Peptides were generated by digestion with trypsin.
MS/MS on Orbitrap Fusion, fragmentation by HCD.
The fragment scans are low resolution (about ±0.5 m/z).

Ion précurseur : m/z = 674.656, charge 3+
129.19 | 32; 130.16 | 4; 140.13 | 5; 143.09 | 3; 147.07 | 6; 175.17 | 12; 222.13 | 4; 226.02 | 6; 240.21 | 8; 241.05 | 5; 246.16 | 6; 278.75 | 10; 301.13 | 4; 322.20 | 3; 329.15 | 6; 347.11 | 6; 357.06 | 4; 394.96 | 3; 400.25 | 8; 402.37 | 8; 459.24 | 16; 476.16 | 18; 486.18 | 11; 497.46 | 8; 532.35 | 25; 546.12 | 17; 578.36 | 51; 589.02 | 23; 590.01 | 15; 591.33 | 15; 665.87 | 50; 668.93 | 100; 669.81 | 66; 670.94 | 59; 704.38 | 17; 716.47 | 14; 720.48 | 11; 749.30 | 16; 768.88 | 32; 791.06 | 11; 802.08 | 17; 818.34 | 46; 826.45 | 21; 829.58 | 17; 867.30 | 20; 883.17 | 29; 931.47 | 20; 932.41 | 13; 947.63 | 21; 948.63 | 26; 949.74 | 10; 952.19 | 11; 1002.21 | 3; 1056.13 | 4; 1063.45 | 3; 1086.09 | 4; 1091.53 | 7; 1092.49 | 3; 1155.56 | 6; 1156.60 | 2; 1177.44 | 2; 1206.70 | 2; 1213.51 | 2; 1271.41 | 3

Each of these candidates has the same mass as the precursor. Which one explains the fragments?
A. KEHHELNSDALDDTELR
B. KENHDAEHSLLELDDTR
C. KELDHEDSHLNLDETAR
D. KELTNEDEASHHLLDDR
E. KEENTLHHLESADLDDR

The answer is C, KELDHEDSHLNLDETAR. b and y ion matches: 8 for A, 4 for B, 20 for C, 9 for D and 8 for E.

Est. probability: 0.99
Peak annotations:
m/z 175.17: y1+
m/z 240.21: b2-H2O+
m/z 246.16: y2+
m/z 329.15: y3-H2O+
m/z 347.11: y3+
m/z 357.06: y9+++
m/z 459.24: y4-NH3+
m/z 476.16: y4+
m/z 486.18: b4+
m/z 546.12: b9++
m/z 578.36: y10++
m/z 589.02: y15+++
m/z 591.33: y5+
m/z 668.93: precursor-H2O+++
m/z 704.38: y6+
m/z 716.47: b12++
m/z 768.88: y13++
m/z 818.34: y7+
m/z 826.45: y14++
m/z 829.58: b14-H2O++
m/z 867.30: b7+
m/z 883.17: y15++
m/z 931.47: y8+
m/z 932.41: y8+ isotope
m/z 947.63: y16++
m/z 1091.53: b9+
m/z 1092.49: b9+ isotope
m/z 1155.56: y10+
m/z 1156.60: y10+ isotope